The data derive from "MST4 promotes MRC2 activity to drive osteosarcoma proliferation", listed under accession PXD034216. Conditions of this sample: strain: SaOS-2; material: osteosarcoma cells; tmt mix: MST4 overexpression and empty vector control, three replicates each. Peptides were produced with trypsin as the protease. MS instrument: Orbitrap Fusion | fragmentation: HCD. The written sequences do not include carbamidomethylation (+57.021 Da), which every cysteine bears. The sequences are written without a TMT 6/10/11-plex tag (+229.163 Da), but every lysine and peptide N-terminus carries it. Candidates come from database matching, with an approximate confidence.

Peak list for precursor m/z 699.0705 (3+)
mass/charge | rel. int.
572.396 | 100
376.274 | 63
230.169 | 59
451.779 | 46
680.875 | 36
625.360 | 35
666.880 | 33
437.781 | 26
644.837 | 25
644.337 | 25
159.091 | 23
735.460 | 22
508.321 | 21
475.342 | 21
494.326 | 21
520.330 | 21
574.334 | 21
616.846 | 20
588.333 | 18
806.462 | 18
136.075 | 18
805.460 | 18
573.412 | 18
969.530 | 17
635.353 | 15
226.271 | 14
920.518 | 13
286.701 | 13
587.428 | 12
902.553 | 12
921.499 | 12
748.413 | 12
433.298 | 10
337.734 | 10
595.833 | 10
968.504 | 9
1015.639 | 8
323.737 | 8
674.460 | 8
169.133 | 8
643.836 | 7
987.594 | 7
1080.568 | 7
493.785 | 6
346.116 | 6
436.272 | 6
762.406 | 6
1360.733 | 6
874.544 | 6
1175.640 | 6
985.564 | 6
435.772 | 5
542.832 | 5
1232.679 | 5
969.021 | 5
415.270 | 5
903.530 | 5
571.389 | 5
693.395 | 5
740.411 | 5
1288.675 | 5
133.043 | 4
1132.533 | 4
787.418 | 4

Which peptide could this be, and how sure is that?
1. KSPMLCGQYPVK - almost certain

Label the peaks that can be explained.
m/z 376.274: y1
m/z 475.342: y2
m/z 572.396: y3
m/z 286.701: y3++
m/z 735.460: y4
m/z 1080.568: y7
m/z 587.428: b1
m/z 674.460: b2
m/z 337.734: b2++
m/z 902.553: b4
m/z 451.779: b4++
m/z 1015.639: b5
m/z 508.321: b5++
m/z 588.333: b6++
m/z 1232.679: b7
m/z 616.846: b7++
m/z 1360.733: b8
m/z 680.875: b8++
m/z 762.406: b9++
m/z 693.395: precursor-NH3+++
m/z 346.116: CGQ internal
m/z 133.043: C(cam) immonium
m/z 136.075: Y immonium
m/z 230.169: whole tag

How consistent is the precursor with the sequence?
The expected m/z is 699.0719, making the error -2.0 ppm.

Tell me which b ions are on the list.
b1, b2, b4, b5, b6, b7, b8 and b9.

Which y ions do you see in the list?
y1, y2, y3, y4 and y7.

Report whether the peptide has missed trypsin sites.
1: after K1.